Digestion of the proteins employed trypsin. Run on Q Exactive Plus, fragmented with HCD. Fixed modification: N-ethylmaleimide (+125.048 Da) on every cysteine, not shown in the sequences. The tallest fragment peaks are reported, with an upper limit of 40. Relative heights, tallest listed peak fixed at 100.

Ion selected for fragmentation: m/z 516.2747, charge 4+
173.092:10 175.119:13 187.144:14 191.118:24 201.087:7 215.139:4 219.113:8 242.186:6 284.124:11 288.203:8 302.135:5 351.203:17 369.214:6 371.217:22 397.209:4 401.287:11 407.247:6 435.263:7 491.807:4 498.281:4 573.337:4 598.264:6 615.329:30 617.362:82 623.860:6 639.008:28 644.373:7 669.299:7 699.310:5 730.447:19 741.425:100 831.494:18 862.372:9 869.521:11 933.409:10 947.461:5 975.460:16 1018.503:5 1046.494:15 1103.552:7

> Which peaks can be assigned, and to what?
[(175.119, "y1"), (288.203, "y2"), (644.373, "y5"), (741.425, "y6"), (371.217, "y6²⁺"), (869.521, "y7"), (435.263, "y7²⁺"), (491.807, "y8²⁺"), (573.337, "y9²⁺"), (623.860, "y10²⁺"), (615.329, "y14³⁺"), (639.008, "y15³⁺"), (219.113, "b2"), (191.118, "a2"), (242.186, "int(LK)"), (598.264, "int(YRYD)")]

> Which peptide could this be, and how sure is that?
FAYRYDTYLKPEQVLR
Certainty: 99%

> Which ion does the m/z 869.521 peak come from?
At m/z 869.521: y7, corresponding to the last 7 residues (KPEQVLR), charge 1+.